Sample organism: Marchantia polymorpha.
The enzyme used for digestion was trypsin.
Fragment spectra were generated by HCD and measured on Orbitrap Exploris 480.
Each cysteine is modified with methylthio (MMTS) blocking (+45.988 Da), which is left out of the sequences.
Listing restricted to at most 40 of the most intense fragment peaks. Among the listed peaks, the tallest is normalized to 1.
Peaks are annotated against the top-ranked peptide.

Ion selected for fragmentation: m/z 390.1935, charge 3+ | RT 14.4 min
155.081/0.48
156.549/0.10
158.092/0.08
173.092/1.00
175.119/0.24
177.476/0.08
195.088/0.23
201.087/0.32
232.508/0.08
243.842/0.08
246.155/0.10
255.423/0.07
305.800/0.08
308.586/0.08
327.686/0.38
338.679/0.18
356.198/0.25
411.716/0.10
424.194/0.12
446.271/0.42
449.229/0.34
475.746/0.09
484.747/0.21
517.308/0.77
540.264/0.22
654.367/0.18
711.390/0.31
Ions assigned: 175.119 is y1 +R; 246.155 is y2 +A; 446.271 is y4 +TV; 517.308 is y5 +A; 654.367 is y6 +H; 327.686 is y6 2+; 711.390 is y7 +G; 356.198 is y7 2+; 449.229 is y9 2+ +GE; 484.747 is y10 2+ +A; 201.087 is b2 +AE; 158.092 is y1-NH3; 411.716 is y8-H2O 2+; 475.746 is y10-H2O 2+; 540.264 is y11-H2O 2+; 173.092 is a2; 195.088 is int. GH
Rank 1: AEAGEGHATVAR - 99%
Formula: C47H77N17O18 | Calculated monoisotopic mass: 1167.5632 Da | Explained intensity: 80% | Bond coverage: 8 of 11 | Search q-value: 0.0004 | From protein: Uncharacterized protein (AXG93_4278s1050, A0A176W4H5) | Taxon: Marchantia polymorpha | Measured neutral mass: 1167.559 Da | Order taken from the database: A1-E2, G4-E5, T9-V10